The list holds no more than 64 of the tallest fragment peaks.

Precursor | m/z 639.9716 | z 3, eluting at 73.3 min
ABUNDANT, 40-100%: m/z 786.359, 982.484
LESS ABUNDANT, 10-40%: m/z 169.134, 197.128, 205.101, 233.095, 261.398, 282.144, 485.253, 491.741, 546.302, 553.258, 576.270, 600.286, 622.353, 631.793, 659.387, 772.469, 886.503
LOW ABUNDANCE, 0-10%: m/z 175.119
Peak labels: 982.484 y7, 786.359 y5, 169.134 int. VP-28, 485.253 y3, 205.101 a2, 600.286 y4, 197.128 int. VP, 491.741 y7^2+, 233.095 b2, 175.119 y1
Interpretation: TMFSGAGAGGVPVWDYFR [probable, 90%]
Molecular formula: C89H124N22O24S | Monoisotopic mass: 1916.8880 Da | Share of listed intensity explained: 67% | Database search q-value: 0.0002 | From protein: Maltose/maltodextrin transport system permease protein MalG (BruAb1_0232, Q57FE5) | Location: 69-86 | Taxon: Brucella abortus

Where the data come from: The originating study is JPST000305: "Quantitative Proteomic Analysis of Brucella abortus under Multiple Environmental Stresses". Sample organism: Brucella abortus. Recorded for this sample: strain: 104-M; material: cells. Digestion of the proteins employed trypsin. Acquisition instrument: Q Exactive.